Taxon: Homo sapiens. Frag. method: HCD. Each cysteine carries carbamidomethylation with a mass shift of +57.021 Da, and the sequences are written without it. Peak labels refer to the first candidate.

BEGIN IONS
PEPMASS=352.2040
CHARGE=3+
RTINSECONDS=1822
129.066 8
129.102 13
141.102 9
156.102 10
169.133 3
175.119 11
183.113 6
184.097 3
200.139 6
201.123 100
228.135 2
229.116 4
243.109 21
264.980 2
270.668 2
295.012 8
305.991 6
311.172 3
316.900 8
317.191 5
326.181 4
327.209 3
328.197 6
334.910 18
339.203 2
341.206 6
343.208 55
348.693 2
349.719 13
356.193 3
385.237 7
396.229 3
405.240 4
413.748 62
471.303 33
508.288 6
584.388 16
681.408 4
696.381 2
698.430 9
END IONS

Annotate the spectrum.
  175.119 y1 +R
  343.208 y3 +PA
  471.303 y4 +K
  584.388 y5 +L
  698.430 y6 +N
  349.719 y6 2+
  385.237 y7 2+ +A
  413.748 y8 2+ +G
  229.116 b2 +DI
  326.181 y3-NH3
  681.408 y6-NH3
  341.206 y6-NH3 2+
  201.123 a2
  129.066 int GA
  200.139 int NL-CO
  228.135 int NL
  243.109 int GAN
  356.193 int IGAN

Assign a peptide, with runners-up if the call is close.
DIGANLKPAR
Certainty: very strong

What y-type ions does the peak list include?
y1, y3, y4, y5, y6, y7 and y8.

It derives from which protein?
Bifunctional epoxide hydrolase 2 (EPHX2, P34913), residues 185 to 194.